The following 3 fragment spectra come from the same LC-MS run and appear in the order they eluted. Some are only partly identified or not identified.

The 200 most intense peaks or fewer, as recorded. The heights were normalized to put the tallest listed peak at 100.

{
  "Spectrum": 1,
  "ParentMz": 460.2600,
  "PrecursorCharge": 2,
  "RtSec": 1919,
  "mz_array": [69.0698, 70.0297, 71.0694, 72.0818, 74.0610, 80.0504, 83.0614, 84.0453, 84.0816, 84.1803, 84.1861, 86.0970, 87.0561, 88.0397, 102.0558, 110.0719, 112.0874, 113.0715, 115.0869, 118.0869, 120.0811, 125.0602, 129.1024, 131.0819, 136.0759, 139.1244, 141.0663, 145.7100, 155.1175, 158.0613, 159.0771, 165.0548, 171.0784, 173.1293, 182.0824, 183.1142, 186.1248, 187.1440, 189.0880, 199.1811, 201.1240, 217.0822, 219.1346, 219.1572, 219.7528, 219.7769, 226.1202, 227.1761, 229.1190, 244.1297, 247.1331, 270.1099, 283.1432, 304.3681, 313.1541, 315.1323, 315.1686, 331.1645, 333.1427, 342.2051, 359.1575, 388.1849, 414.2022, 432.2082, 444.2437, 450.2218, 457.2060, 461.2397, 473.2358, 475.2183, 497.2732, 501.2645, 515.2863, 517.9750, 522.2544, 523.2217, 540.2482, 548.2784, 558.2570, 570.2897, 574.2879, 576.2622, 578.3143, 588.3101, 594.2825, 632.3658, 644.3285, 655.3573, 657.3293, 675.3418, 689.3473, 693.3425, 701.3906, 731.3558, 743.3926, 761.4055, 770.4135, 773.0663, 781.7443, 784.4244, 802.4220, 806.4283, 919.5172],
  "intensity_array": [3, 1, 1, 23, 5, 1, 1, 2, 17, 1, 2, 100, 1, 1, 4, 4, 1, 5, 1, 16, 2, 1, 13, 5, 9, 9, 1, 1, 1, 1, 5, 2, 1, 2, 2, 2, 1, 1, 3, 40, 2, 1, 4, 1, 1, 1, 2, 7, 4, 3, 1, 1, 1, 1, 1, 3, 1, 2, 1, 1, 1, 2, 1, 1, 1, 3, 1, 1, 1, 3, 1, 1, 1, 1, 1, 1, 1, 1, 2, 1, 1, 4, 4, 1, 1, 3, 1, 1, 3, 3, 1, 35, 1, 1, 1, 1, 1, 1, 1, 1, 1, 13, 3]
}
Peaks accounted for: y1 at 118.09 | y2 at 219.13 | y5 at 450.22 | y6 at 578.31 | y7 at 693.34 | y8 at 806.43 | b2 at 227.18 | b3 at 342.21 | b7 at 701.39 | y2-H2O at 201.12 | y5-H2O at 432.21 | b8-H2O at 784.42 | a2 at 199.18 | precursor at 919.52 | int ST-H2O at 171.08 | int ST at 189.09 | int ID at 229.12 | int DK at 244.13 | int DKS-H2O at 313.15 | int DKS at 331.16 | int SGST at 333.14 | int DKSG at 388.18 | int IDKS at 444.24 | immonium V at 72.08 | immonium T at 74.06 | immonium K-NH3 at 84.08 | immonium L/I at 86.10 | immonium D at 88.04
Best hit: IIDKSGSTV
Posterior probability: 95%
Modifications: none
Bond coverage: 6 of 8
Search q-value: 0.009
Taxon: Homo sapiens

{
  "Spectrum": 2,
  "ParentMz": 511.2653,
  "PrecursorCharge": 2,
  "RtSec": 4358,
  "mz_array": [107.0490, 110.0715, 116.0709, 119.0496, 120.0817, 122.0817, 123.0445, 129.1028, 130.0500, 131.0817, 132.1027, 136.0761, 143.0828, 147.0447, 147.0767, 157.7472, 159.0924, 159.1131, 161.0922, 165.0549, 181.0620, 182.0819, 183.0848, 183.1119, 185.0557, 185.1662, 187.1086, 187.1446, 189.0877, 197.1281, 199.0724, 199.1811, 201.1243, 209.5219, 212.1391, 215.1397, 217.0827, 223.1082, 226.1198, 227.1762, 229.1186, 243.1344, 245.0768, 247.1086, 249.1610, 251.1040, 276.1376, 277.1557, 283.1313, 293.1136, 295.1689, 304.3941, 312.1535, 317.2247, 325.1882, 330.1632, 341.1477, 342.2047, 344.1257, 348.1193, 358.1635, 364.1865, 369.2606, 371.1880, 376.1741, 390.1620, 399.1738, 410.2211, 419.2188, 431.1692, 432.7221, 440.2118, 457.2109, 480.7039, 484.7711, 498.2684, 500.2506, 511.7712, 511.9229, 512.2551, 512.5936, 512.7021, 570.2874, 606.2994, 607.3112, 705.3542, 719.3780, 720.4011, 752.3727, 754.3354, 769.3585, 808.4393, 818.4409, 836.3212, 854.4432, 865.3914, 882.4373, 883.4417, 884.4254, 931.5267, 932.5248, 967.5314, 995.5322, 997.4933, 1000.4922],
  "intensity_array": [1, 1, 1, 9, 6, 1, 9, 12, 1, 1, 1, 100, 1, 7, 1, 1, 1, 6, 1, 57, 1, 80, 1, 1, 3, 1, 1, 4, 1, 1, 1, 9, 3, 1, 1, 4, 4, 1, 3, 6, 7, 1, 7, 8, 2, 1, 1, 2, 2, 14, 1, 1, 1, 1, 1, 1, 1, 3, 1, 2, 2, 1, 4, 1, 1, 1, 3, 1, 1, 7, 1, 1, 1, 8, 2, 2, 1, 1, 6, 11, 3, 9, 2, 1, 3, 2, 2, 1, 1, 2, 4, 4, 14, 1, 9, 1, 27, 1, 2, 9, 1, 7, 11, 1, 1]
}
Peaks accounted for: -
Best hit: unassigned

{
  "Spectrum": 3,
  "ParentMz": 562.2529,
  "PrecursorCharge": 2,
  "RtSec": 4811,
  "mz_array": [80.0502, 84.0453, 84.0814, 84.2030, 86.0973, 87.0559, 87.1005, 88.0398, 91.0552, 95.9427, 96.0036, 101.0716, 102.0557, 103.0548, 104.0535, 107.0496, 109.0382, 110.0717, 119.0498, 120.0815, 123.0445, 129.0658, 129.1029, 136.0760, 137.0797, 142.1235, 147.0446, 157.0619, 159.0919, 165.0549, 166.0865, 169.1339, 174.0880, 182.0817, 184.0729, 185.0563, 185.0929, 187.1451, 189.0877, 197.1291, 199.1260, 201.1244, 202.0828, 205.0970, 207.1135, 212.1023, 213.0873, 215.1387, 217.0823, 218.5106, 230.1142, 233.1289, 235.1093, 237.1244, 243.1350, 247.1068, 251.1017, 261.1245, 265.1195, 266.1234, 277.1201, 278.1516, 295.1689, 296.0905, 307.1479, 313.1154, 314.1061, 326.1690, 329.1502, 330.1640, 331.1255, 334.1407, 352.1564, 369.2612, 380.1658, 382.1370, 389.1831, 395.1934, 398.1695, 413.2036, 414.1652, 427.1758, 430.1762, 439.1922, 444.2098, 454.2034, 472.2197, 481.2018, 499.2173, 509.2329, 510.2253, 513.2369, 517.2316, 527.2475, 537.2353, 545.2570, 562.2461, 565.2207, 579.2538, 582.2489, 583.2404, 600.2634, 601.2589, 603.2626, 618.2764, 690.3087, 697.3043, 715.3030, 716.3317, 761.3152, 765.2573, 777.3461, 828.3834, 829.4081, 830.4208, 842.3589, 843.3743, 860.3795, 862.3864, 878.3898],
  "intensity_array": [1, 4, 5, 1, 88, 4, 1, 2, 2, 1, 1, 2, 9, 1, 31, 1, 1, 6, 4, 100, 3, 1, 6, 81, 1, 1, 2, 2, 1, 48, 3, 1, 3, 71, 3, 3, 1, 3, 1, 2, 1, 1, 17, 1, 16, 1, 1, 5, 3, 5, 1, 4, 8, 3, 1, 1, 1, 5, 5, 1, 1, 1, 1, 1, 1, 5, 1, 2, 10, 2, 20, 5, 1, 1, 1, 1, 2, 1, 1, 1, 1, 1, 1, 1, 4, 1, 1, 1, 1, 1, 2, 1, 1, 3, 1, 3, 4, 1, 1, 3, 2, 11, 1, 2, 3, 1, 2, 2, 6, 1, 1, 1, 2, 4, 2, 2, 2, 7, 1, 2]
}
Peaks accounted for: y1 at 182.08 | y2 at 329.15 | b2 at 202.08 | b3 at 331.13 | b4 at 444.21 | b5 at 545.26 | y3-H2O at 398.17 | b2-H2O at 184.07 | b2-NH3 at 185.06 | b3-H2O at 313.12 | b5-H2O at 527.25 | b6-H2O at 690.31 | b7-H2O at 777.35 | a1 at 87.06 | a2 at 174.09 | int IT-CO at 187.15 | int SE-CO at 189.09 | int IT-H2O at 197.13 | int SF-CO at 207.11 | int IT at 215.14 | int SE at 217.08 | int SF at 235.11 | int TY-CO at 237.12 | int EI at 243.14 | int TY-H2O at 247.11 | int YS at 251.10 | int TY at 265.12 | int SEI at 330.16 | int TYSF at 499.22 | immonium E-H2O at 84.05 | immonium L/I at 86.10 | immonium E at 102.06 | immonium F at 120.08 | immonium Y at 136.08 | immonium L/I+i at 87.10 | immonium Y+i at 137.08 | int TY+i at 266.12
Best hit: NSEITYSFY
Posterior probability: 95%
Modifications: none
Bond coverage: 6 of 8
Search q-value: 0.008
Taxon: Homo sapiens

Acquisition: Derived from Homo sapiens. Recorded for this sample: extract: MHC class I immunoprecipitated peptides. These peptides were analyzed without prior protease digestion. Instrument: orbitrap.